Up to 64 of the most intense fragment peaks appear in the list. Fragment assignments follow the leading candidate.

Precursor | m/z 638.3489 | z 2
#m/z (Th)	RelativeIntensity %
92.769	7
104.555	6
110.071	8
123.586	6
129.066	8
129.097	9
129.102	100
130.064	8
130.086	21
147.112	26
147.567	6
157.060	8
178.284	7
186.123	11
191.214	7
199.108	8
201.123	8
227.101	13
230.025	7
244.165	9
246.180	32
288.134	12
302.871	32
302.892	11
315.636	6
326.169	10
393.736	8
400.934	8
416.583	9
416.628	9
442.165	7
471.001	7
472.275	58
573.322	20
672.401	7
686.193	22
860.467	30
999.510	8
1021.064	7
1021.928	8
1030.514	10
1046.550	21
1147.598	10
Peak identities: 129.102 = y1-H2O, 130.086 = y1-NH3, 147.112 = y1, 246.180 = y2, 326.169 = int PEV, 472.275 = y4, 573.322 = y5, 860.467 = y8, 1030.514 = b9, 1046.550 = y9, 1147.598 = y10
Likeliest peptide: KTWSTVTPEVK - 99%
Mods: none
Formula: C58H94N14O18
Theoretical neutral mass: 1274.6871 Da
Precursor mass error: -3.0 ppm
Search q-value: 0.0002
Source protein: Titin (Ttn, A2ASS6)
Residues: 20532-20542
Protein's organism: Mus musculus
Measured neutral mass: 1274.683 Da

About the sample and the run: The specimen is from Mus musculus. The sample: genotype: wild type; treatment: anti-MCCA antibody pull-down. Digested with trypsin. The peptide ions were fragmented by HCD; the mass spectrometer was Q Exactive.